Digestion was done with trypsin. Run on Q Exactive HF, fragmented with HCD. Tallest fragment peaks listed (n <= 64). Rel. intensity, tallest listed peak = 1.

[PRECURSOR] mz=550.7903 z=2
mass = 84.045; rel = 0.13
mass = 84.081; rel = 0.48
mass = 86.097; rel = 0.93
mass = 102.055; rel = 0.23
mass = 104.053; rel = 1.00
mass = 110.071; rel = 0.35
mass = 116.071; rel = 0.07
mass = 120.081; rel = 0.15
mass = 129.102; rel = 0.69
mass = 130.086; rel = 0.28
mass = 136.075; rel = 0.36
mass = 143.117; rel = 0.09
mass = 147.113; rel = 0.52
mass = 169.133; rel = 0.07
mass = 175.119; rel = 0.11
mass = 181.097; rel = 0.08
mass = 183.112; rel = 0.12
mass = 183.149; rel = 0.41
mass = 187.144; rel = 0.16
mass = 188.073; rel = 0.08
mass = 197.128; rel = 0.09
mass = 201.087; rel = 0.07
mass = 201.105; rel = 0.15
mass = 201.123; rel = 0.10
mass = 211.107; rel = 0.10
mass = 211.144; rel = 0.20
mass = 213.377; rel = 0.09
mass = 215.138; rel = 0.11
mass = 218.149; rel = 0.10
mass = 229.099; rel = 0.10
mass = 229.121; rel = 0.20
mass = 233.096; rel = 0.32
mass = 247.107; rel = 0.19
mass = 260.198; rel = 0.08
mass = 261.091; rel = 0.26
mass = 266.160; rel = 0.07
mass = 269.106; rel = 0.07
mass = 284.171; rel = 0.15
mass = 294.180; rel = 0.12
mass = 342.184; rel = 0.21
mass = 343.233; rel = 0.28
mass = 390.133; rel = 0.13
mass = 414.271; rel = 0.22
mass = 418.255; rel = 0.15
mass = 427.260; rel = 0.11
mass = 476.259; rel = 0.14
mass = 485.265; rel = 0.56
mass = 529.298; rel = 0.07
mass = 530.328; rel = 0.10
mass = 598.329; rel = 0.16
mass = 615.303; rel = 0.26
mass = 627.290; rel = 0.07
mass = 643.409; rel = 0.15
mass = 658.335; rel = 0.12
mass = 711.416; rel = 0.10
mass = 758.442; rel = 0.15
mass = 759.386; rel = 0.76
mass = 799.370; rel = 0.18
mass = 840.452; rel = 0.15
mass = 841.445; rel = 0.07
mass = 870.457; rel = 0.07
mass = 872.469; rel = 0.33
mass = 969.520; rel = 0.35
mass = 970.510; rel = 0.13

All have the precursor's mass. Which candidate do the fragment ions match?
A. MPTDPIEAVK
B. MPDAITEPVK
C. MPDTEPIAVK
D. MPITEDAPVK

D, namely MPITEDAPVK. Matched b and y ion counts: 5 for A, 6 for B, 5 for C and 11 for D.

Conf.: 90%
Explained peaks:
- y1, 147.113
- y3, 343.233
- y4, 414.271
- y5, 529.298
- y6, 658.335
- y7, 759.386
- y8, 872.469
- y9, 969.520
- y9++, 485.265
- b2, 229.099
- b3, 342.184
- y1-H2O, 129.102
- y1-NH3, 130.086
- y9-H2O++, 476.259
- a2, 201.105
- int. PV-CO, 169.133
- int. PI-CO, 183.149
- int. IT-CO, 187.144
- int. PV, 197.128
- int. PI, 211.144
- int. IT, 215.138
- E-H2O immonium, 84.045
- K-NH3 immonium, 84.081
- L/I immonium, 86.097
- E immonium, 102.055
- M immonium, 104.053